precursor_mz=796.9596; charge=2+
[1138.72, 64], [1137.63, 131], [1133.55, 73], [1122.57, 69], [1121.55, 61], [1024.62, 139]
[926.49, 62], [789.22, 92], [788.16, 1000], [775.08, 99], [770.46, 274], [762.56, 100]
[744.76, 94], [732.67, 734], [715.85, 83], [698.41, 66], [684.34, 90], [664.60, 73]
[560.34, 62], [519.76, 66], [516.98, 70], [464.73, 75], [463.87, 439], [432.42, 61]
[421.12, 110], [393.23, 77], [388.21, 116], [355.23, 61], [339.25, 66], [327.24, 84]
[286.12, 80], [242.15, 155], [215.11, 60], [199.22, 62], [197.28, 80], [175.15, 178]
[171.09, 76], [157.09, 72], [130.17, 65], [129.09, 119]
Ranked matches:
- EPVIIDRPIQTVGR, probability 0.99
Mods: none | Molecular formula: C70H121N21O21 | Calculated mass: 1591.9046 Da | Precursor mass error: +0.0 ppm | Cleavages seen: 7 of 13 | Neutral mass: 1591.905 Da | Residues the ladder does not order: V3-D6, P8-I9, T11-G13
Annotation: 175.15 is y(1); 432.42 is y(4); 560.34 is y(5); 770.46 is y(7); 926.49 is y(8); 463.87 is y(8)^2; 684.34 is y(12)^2; 732.67 is y(13)^2; 157.09 is y(1)-H2O; 215.11 is y(2)-NH3; 1024.62 is y(9)-NH3; 1137.63 is y(10)-NH3; 421.12 is b(4)-H2O; 199.22 is a(2); 788.16 is prec-H2O^2; 1138.72 is y(10)-NH3 M+1

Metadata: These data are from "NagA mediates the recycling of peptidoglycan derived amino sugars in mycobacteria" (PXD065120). Species: Mycolicibacterium smegmatis. Conditions of this sample: material: whole cells; medium: Middlebrook 7H9; time: mid-exponential phase (OD600 0.8); genotype: wild type. Peptides were generated by digestion with trypsin. Instrument: Orbitrap Fusion. Fragment tolerance: 0.5 m/z.